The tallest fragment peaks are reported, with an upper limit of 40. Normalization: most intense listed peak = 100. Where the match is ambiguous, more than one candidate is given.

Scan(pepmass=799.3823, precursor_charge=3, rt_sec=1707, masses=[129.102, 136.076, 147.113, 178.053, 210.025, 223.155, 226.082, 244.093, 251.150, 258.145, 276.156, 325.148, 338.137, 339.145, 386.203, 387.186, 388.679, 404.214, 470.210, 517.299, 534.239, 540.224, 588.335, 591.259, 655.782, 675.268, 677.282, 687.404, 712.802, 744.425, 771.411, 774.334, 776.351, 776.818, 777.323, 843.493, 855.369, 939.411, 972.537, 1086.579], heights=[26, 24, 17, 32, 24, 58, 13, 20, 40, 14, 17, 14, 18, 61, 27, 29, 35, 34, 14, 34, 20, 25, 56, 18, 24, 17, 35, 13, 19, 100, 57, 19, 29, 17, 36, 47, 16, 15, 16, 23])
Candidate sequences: {"HIDCAHVYQNENEVGVAIQEK": 0.99}
Elemental formula: C102H158N30O35S
Error: +1.0 ppm
Protein match: Aldo-keto reductase family 1 member B1 (AKR1B1, P15121)
Neutral mass: 2395.125 Da
Order taken from the database: H1-I2, D3-A5
Assigned peaks: 744.43: y7 | 339.15: b6++ | 223.16: a2 | 588.34: y5 | 843.49: y8 | 251.15: b2 | 777.32: b13++ | 677.28: b6 | 388.68: b7++ | 517.30: y4 | 404.21: y3 | 387.19: y3-NH3 | 776.35: b7 | 386.20: y3-H2O | 129.10: y1-H2O | 540.22: b5 | 136.08: imm Y | 655.78: b11++ | 1086.58: y10 | 534.24: b9++ | 244.09: internal NE | 712.80: b12++ | 591.26: b10++ | 276.16: y2 | 147.11: y1 | 855.37: b15++ | 972.54: y9 | 939.41: b8 | 258.15: y2-H2O | 470.21: b8++ | 687.40: y6 | 226.08: internal NE-H2O

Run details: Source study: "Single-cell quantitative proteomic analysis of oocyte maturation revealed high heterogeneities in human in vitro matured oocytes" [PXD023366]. The sample material stems from Homo sapiens. Sample conditions: material: oocyte (single cell); time: germinal vesicle stage; treatment: none (immature). Peptides were generated by digestion with trypsin. Note that the data were acquired on Q Exactive HF with HCD fragmentation.